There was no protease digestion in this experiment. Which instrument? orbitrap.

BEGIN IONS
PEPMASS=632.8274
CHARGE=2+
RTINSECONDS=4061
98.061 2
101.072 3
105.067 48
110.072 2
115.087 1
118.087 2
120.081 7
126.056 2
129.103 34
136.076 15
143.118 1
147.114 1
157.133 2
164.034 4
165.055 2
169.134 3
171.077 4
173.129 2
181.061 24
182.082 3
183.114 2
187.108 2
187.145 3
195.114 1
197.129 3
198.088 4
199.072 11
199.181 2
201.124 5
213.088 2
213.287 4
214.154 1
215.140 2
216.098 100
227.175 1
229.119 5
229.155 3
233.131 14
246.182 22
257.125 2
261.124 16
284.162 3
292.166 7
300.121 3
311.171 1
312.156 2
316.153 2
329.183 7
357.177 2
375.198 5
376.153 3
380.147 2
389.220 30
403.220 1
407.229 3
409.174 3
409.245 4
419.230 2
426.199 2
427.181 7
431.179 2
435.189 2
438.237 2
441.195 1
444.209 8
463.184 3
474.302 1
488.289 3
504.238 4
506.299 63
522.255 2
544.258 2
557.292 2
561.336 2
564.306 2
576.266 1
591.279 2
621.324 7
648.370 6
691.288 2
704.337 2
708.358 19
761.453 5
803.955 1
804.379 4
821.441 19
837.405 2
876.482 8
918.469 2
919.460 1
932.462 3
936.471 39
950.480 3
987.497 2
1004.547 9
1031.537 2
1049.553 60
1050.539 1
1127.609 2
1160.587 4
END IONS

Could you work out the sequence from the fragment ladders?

The precursor ion at m/z 632.8274 carries charge 2+, so its neutral mass is 1263.640 Da.

y ions read from the C-terminal end; the starting point is water plus a proton (19.018):
y1 118.087: +99.069 = V
y2 246.182: +128.095 = K
y3 409.245: +163.063 = Y
y4 506.299: +97.054 = P
y5 621.324: +115.025 = D
y6 708.358: +87.034 = S
y7 821.441: +113.083 = L/I
y8 936.471: +115.030 = D
y9 1049.553: +113.082 = L/I
Step from the last y ion to MH+: 215.09 = possibly N + T, or Q + S

From a start of one proton (1.007), the b ions read from the N-terminal end:
b2 216.098: +215.091 = possibly N + T, or Q + S
b3 329.183: +113.085 = L/I
b4 444.209: +115.026 = D
b5 557.292: +113.083 = L/I

What the steps support is [gap 215.091]LDLSDPYKV; they leave the rest open. Each L may be isoleucine.

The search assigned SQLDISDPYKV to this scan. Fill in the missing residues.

215.091 = SQ (calculated 215.091)
Peptide mass: 1263.635 Da (calculated).

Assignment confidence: 99%
Interpreted peaks:
mz,ion
101.072,Q immonium
118.087,y1
136.076,Y immonium
173.129,int IS-CO
183.114,int IS-H2O
198.088,b2-H2O
199.072,b2-NH3
201.124,int IS
213.088,int DP
216.098,b2
229.119,int LD
229.155,y2-NH3
233.131,int PY-CO
246.182,y2
261.124,int PY
292.166,int YK
300.121,int SDP
312.156,b3-NH3
316.153,int DIS
329.183,b3
357.177,int QLD
376.153,int DPY
389.220,int PYK
409.245,y3
426.199,b4-H2O
427.181,b4-NH3
431.179,int DISD
444.209,b4
463.184,int SDPY
488.289,y4-H2O
506.299,y4
557.292,b5
621.324,y5
708.358,y6
821.441,y7
936.471,y8
1031.537,y9-H2O
1049.553,y9
1160.587,y10-NH3